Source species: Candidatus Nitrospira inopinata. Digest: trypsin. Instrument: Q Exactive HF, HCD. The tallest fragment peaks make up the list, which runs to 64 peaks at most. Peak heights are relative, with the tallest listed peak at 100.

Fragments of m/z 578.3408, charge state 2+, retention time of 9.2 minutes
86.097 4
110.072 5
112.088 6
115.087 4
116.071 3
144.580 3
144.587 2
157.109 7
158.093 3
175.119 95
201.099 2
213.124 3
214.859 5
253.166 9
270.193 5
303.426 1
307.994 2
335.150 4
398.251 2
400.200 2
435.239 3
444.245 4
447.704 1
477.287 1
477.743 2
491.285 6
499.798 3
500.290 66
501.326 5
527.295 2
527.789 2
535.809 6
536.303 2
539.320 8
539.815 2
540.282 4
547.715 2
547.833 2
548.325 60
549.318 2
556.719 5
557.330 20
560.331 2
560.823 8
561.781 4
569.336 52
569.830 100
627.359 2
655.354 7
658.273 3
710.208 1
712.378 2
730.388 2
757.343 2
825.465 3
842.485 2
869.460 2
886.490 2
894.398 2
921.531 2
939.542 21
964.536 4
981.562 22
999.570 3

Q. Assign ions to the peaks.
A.
| m/z | ion |
|---|---|
| 175.119 | y1 |
| 501.326 | y4 |
| 886.490 | y7 |
| 270.193 | b2 |
| 398.251 | b3 |
| 655.354 | b5 |
| 712.378 | b6 |
| 825.465 | b7 |
| 981.562 | b8 |
| 491.285 | b8++ |
| 157.109 | y1-H2O |
| 158.093 | y1-NH3 |
| 869.460 | y7-NH3 |
| 435.239 | y7-NH3++ |
| 253.166 | b2-NH3 |
| 964.536 | b8-NH3 |
| 627.359 | a5 |
| 569.336 | precursor-H2O++ |
| 569.830 | precursor-NH3++ |
| 86.097 | immonium L/I |
| 112.088 | immonium R-NH3 |

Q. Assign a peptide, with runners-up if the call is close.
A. LRQQEGLRR - strong

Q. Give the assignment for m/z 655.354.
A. Assignment for m/z 655.354: b5, i.e. the first 5 residues (LRQQE), charge 1+.

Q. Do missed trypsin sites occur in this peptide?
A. Number missed: 2, directly after R2 and R8.

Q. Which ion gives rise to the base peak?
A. m/z 569.830 represents precursor-NH3++, namely the whole peptide after loss of ammonia.

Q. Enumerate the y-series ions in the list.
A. y1, y4 and y7.